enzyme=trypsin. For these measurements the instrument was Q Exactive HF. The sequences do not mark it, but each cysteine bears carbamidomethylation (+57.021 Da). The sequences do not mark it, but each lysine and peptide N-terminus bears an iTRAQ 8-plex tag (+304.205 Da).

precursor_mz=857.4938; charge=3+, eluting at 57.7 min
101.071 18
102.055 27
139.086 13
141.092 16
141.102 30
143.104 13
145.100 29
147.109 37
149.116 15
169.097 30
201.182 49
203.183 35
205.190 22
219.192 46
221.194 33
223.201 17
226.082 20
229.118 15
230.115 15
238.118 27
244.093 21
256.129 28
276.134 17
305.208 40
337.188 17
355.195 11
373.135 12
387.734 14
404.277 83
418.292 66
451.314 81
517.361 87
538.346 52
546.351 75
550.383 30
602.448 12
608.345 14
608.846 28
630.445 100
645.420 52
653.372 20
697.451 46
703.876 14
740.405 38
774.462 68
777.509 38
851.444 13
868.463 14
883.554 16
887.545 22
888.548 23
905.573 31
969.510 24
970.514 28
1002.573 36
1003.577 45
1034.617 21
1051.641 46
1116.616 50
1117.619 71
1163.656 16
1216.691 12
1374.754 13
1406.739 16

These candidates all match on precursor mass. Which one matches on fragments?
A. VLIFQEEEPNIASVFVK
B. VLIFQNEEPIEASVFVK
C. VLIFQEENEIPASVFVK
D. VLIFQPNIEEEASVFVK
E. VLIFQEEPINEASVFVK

C: VLIFQEENEIPASVFVK.

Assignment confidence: very strong
Matched peaks: 451.314 -> y1, 550.383 -> y2, 697.451 -> y3, 883.554 -> y5, 1051.641 -> y7, 404.277 -> b1, 517.361 -> b2, 630.445 -> b3, 777.509 -> b4, 905.573 -> b5, 1034.617 -> b6, 1163.656 -> b7, 1406.739 -> b9, 888.548 -> b5-NH3, 602.448 -> a3, 238.118 -> internal PAS-H2O, 256.129 -> internal PAS, 355.195 -> internal PASV, 373.135 -> internal EEN, 101.071 -> Q immonium, 102.055 -> E immonium